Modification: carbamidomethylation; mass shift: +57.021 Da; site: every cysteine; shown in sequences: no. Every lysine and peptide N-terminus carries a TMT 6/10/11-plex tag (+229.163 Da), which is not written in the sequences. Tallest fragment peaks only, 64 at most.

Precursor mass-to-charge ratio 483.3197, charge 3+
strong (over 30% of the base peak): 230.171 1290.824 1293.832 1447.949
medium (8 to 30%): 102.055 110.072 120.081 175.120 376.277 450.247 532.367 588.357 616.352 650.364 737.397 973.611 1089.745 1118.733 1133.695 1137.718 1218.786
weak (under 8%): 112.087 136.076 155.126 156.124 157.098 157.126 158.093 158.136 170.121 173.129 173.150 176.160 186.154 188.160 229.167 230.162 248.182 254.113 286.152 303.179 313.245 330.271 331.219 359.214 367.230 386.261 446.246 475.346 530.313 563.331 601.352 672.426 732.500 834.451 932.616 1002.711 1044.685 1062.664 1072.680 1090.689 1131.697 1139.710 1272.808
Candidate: ESIKGVK
Confidence: low, 45%
Next best: ESLKGVK [low, 45%]
Peak labels under the best match:
  230.171 cleaved tag
  1447.949 parent
  973.611 b5
  376.277 y1
  1089.745 y6
  102.055 E immonium
  532.367 y3
  359.214 b1
  446.246 b2
  331.219 a1
  1044.685 a6
  475.346 y2
  1072.680 b6
  1002.711 y5

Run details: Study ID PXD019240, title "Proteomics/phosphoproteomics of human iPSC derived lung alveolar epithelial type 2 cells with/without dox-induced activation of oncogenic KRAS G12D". Taxon: Homo sapiens. Recorded for this sample: strain: iPSC line with NKX2-1 GFP and SFTPC tdTomato reporters; material: iPSC-derived alveolar epithelial type 2 cells; genotype: doxycycline-inducible KRAS G12D in AAVS1; extract: whole proteome; tmt mix: doxycycline vs vehicle. The proteins had been digested by trypsin. Note that the instrument was Q Exactive HF-X. Multiply charged fragments may be listed at their singly charged m/z, since the data were charge-deconvoluted.